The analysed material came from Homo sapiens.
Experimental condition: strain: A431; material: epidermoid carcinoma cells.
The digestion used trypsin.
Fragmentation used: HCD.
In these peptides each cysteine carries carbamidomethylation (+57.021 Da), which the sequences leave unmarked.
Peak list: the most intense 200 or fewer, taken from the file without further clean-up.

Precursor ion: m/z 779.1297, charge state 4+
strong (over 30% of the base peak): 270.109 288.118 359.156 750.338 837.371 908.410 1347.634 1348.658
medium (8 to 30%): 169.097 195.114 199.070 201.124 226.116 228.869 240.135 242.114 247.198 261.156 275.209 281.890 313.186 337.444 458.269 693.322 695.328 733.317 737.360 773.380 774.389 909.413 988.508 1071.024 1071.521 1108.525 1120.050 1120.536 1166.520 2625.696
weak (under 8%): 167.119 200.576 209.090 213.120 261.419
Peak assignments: y2 at 261.156, y7 at 693.322, y8 at 750.338, y9 at 837.371, y10 at 908.410, y12 at 1108.525, y23^2+ at 1071.024, b3 at 288.118, b4 at 359.156, y8-NH3 at 733.317, y17-NH3^2+ at 773.380, b2-H2O at 199.070, b3-H2O at 270.109, int PP-CO at 167.119, int AP at 169.097, int PP at 195.114, int SI at 201.124, int PAA at 240.135, int PSK at 313.186, y10 13C at 909.413, y23^2+ 13C at 1071.521
Likeliest peptide: (+42.01)-SSAAEPPPPPPPESAPSKPAASIASGGSNSSNK (good, 90%)
Modifications: acetylation on the N-terminus | Precursor error: -1.7 ppm | Intensity explained: 66% | Bond coverage: 9 of 32 | Protein's organism: Homo sapiens | Neutral mass: 3112.490 Da | Stretches of unproven order: S1-A3, E5-P10, P11-A21, S22-I23, G27-S31, N32-K33